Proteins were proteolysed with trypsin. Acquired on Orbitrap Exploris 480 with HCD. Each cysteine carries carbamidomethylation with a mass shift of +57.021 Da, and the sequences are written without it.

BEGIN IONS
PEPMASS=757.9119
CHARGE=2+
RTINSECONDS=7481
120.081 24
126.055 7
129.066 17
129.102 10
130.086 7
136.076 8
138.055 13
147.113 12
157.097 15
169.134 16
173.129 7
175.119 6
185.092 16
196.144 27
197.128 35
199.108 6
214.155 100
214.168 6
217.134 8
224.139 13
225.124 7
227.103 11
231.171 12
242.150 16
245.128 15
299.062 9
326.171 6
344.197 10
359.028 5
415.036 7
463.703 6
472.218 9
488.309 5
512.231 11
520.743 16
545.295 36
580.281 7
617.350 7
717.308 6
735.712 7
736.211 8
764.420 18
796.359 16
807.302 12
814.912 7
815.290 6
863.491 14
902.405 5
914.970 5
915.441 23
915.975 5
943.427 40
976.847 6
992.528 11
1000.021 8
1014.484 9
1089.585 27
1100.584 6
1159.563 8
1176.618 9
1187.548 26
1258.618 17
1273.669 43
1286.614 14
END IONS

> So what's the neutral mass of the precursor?
Taking the proton mass 1.00728 off the m/z and then multiplying by 2 gives 1513.809 Da.

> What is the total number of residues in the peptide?
Residue count: 13.

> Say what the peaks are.
147.11 is y1 +K, 488.31 is y4 +DLI, 617.35 is y5 +E, 764.42 is y6 +F, 863.49 is y7 +V, 992.53 is y8 +E, 1089.59 is y9 +P, 545.30 is y9²⁺, 1176.62 is y10 +S, 1273.67 is y11 +P, 242.15 is b2 +QI, 129.10 is y1-H2O, 130.09 is y1-NH3, 224.14 is b2-H2O, 225.12 is b2-NH3, 214.16 is a2, 326.17 is int. PEV, 717.31 is int. PEVFED, 120.08 is Imm-F

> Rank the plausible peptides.
1. QIPSPEVFEDLIK, probability 0.99

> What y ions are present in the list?
y1, y4, y5, y6, y7, y8, y9, y10 and y11.

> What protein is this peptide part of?
Retinol-binding protein 3 (RBP3, P12661), residues 1016 to 1028; number of other genes with the same peptide: 1.